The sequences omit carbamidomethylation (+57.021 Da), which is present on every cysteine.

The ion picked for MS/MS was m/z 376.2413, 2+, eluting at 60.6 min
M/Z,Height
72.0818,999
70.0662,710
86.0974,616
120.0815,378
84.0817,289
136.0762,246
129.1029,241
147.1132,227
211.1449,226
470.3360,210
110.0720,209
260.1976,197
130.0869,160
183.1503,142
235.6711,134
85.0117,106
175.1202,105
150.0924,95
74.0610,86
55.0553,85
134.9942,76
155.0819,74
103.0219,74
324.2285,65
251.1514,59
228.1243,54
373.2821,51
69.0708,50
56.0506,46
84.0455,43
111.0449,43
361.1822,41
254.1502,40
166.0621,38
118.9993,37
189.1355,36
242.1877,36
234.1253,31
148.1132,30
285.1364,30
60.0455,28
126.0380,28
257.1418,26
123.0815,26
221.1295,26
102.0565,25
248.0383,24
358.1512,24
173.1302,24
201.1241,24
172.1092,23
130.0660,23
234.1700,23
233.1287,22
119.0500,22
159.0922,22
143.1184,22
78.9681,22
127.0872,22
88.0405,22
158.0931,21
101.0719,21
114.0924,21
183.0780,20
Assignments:
70.0662	P immonium
72.0818	V immonium
84.0455	a1+
84.0817	K-NH3 immonium
86.0974	L/I immonium
101.0719	Q immonium
129.1029	y1-H2O+
130.0869	y1-NH3+
147.1132	y1+
155.0819	a2+
183.0780	b2+
183.1503	internal PL-CO
211.1449	internal PL
235.6711	y4++
242.1877	y2-H2O+
254.1502	a3+
260.1976	y2+
324.2285	internal PLL
373.2821	y3+
470.3360	y4+
Top candidate: [Gln->pyro-Glu]-QAVPLLK
Chance of being right: 0.95
Could also be: none
Theoretical neutral mass: 750.4640 Da
Error: +5.4 ppm
Matched intensity: 65%
Bonds covered: 5 of 6
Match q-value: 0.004
Stretches of unproven order: Q1-A2

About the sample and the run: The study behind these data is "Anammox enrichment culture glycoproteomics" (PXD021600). Species listed for the study: Candidatus Kuenenia stuttgartensis and Candidatus Brocadia sapporoensis. Sample details: material: enrichment culture biomass. enzyme=trypsin. The instrument in this experiment was Q Exactive; ions were fragmented by HCD.